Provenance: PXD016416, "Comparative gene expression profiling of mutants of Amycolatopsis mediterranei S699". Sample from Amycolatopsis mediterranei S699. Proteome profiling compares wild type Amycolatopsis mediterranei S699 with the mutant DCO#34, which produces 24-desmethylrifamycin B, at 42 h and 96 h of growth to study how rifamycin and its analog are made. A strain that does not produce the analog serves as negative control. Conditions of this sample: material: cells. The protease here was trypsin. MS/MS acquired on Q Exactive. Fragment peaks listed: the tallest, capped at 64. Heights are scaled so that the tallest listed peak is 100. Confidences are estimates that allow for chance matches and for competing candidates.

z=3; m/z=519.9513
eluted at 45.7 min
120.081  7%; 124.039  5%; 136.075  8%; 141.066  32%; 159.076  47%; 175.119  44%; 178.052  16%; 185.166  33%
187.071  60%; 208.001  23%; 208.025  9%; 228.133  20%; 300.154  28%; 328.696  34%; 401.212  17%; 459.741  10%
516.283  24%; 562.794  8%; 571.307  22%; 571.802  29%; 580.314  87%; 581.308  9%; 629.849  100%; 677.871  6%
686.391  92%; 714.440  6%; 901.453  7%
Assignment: GELVQLFDRVPER
ID confidence: 99%
Monoisotopic mass: 1556.8311 Da | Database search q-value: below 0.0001 | Protein: Oxygenase subunit protein (RAM_26830, A0A9R0UAK2) | Protein's organism: Amycolatopsis mediterranei | Precursor neutral mass: 1556.832 Da | Residues the ladder does not order: G1-E2, F7-D8, R9-V10, P11-E12
Labelled peaks:
- 175.119: y1
- 401.212: y3
- 328.696: y5^2
- 459.741: y7^2
- 516.283: y8^2
- 580.314: y9^2
- 629.849: y10^2
- 686.391: y11^2
- 187.071: b2
- 300.154: b3
- 901.453: y7-NH3
- 571.307: y9-H2O^2
- 571.802: y9-NH3^2
- 677.871: y11-NH3^2
- 159.076: a2
- 228.133: int VQ
- 120.081: F immonium